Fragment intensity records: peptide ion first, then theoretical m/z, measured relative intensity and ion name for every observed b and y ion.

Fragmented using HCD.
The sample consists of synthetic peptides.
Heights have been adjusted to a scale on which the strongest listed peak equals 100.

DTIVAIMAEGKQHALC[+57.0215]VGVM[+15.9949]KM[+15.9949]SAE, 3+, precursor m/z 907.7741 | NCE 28
148.060 18 y1
217.082 45 b2
330.166 100 b3
429.234 87 b4
500.271 92 b5
581.260 18 y5
613.356 42 b6
697.858 20 b13(2+)
728.295 12 y6
733.377 37 b14(2+)
744.396 14 b7
789.919 15 b15(2+)
860.913 13 y15(2+)
884.385 35 y8
889.423 42 y16(2+)
919.469 16 b17(2+)
953.945 14 y17(2+)
983.454 14 y9
989.463 40 y18(2+)
1054.983 68 y19(2+)
1111.526 56 y20(2+)
1147.044 76 y21(2+)
1196.578 50 y22(2+)

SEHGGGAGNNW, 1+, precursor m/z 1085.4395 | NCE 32
354.141 57 b3
411.162 33 b4
468.184 42 b5
525.205 63 b6
596.242 100 b7
653.264 32 b8
732.306 25 y8
767.307 77 b9
869.365 91 y9
881.350 67 b10

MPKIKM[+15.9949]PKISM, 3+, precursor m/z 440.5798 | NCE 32
150.058 45 y1
229.101 3 b2
237.090 32 y2
350.174 5 y3
357.195 3 b3
482.272 5 y8(2+)
546.319 22 y9(2+)
575.322 50 y5
585.841 14 b10(2+)
594.846 100 y10(2+)
722.358 10 y6
850.453 12 y7
963.537 17 y8

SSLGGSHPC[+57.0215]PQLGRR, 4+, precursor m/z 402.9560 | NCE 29
130.085 15 y3(3+)
175.071 15 b2
175.119 14 y1
328.512 3 y8(3+)
363.722 9 y6(2+)
374.198 17 y9(3+)
403.209 20 y10(3+)
422.216 10 y11(3+)
441.223 82 y12(3+)
443.737 8 y7(2+)
478.918 31 y13(3+)
492.264 100 y8(2+)
560.793 9 y9(2+)
604.309 6 y10(2+)
632.820 11 y11(2+)
661.331 43 y12(2+)
726.437 3 y6
983.520 2 y8

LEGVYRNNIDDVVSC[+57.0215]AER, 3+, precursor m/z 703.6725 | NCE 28
175.119 5 y1
243.134 33 b2
268.118 1 y4(2+)
300.155 10 b3
304.162 1 y2
311.634 2 y5(2+)
361.169 3 y6(2+)
375.199 4 y3
399.224 4 b4
473.741 7 b8(2+)
530.283 4 b9(2+)
535.229 10 y4
587.796 3 b10(2+)
622.261 60 y5
645.310 25 b11(2+)
694.844 4 b12(2+)
718.388 2 b6
721.330 55 y6
774.365 5 y13(2+)
820.398 14 y7
832.431 2 b7
855.897 29 y14(2+)
905.431 5 y15(2+)
933.942 100 y16(2+)
935.425 18 y8
946.474 15 b8
998.463 21 y17(2+)
1050.452 29 y9
1059.558 4 b9
1163.536 1 y10
1174.585 3 b10
1289.612 9 b11
1388.680 4 b12

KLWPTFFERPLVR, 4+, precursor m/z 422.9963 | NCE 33
175.119 24 y1
214.636 1 b3(2+)
242.186 5 b2
242.666 2 y4(2+)
257.161 1 y6(3+)
274.187 3 y2
306.184 2 y7(3+)
313.687 1 b5(2+)
320.716 13 y5(2+)
355.206 4 y8(3+)
385.238 30 y6(2+)
387.271 1 y3
421.240 1 y10(3+)
428.266 18 b3
458.772 100 y7(2+)
472.599 1 b11(3+)
484.324 14 y4
525.318 5 b4
532.306 70 y8(2+)
582.830 15 y9(2+)
626.366 6 b5
631.356 3 y10(2+)
640.425 1 y5
773.434 1 b6

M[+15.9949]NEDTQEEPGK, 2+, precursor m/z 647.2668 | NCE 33
147.113 13 y1
204.134 11 y2
262.086 22 b2
301.187 100 y3
391.128 12 b3
430.230 11 y4
506.155 5 b4
559.272 9 y5
687.331 7 y6
788.378 15 y7
903.405 26 y8
1032.448 18 y9
1146.491 8 y10

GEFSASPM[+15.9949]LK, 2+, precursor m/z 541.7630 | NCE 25
147.113 6 y1
187.071 62 b2
260.197 3 y2
296.162 1 y5(2+)
331.681 1 y6(2+)
334.140 27 b3
375.197 2 y7(2+)
407.232 2 y3
421.172 15 b4
448.731 87 y8(2+)
492.209 7 b5
504.285 47 y4
513.252 1 y9(2+)
579.241 5 b6
591.317 76 y5
662.354 80 y6
749.386 100 y7
823.329 1 b8
896.455 43 y8
936.413 1 b9

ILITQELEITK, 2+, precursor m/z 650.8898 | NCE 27
147.113 5 y1
227.175 100 b2
248.160 9 y2
340.259 12 b3
361.245 8 y3
430.740 4 y7(2+)
441.307 6 b4
481.264 9 y8(2+)
490.287 9 y4
537.806 18 y9(2+)
569.366 2 b5
594.348 5 y10(2+)
603.371 9 y5
698.408 3 b6
732.414 19 y6
811.492 1 b7
860.472 29 y7
940.535 3 b8
961.520 98 y8
1053.619 1 b9
1074.604 91 y9
1154.667 1 b10
1187.688 12 y10

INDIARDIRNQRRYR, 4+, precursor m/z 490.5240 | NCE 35
175.119 4 y1
228.134 1 b2
247.645 1 y3(2+)
325.696 1 y4(2+)
338.182 1 y2
343.161 2 b3
350.201 1 y7(3+)
356.537 1 b9(3+)
387.895 100 y8(3+)
389.725 1 y5(2+)
426.238 1 y9(3+)
446.747 1 y6(2+)
456.251 5 b8(2+)
478.271 1 y10(3+)
489.271 1 b12(3+)
494.283 1 y3
501.950 1 y11(3+)
534.301 3 b9(2+)
539.645 3 y12(3+)
541.305 1 b13(3+)
577.987 3 y13(3+)
581.339 3 y8(2+)
591.323 1 b10(2+)
595.659 1 b14(3+)
616.002 14 y14(3+)
638.853 1 y9(2+)
683.383 1 b6
798.410 25 b7

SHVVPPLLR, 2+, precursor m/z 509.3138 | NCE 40
175.119 25 y1
225.098 100 b2
288.203 3 y2
324.167 48 b3
423.235 4 b4
498.340 5 y4
595.393 47 y5
694.461 27 y6
793.529 27 y7

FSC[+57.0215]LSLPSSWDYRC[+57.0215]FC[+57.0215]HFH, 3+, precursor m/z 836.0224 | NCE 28
156.077 30 y1
235.108 10 b2
303.145 17 y2
395.138 15 b3
440.204 7 y3
508.222 3 b4
595.254 2 b5
600.235 4 y4
613.753 6 y8(2+)
671.266 2 y9(2+)
708.339 2 b6
747.303 2 y5
764.306 2 y10(2+)
807.822 2 y11(2+)
851.338 5 y12(2+)
899.864 100 y13(2+)
907.334 2 y6
956.406 19 y14(2+)
999.922 43 y15(2+)
1056.464 16 y16(2+)
1063.435 2 y7
1136.480 7 y17(2+)
1179.996 4 y18(2+)
1226.498 8 y8
1341.525 2 y9
1798.721 2 y13

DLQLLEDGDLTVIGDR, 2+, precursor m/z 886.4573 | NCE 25
175.119 35 y1
229.118 9 b2
347.167 49 y3
357.177 64 b3
460.251 30 y4
470.261 57 b4
559.320 14 y5
583.345 40 b5
660.367 29 y6
712.388 26 b6
772.402 12 y14(2+)
773.452 9 y7
945.500 39 y9
1060.527 62 y10
1189.570 100 y11
1302.654 52 y12
1415.738 26 y13

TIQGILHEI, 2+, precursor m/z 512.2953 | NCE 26
132.102 50 y1
215.139 98 b2
343.198 23 b3
398.203 35 y3
405.229 34 y7(2+)
511.287 32 y4
681.393 94 y6
809.452 100 y7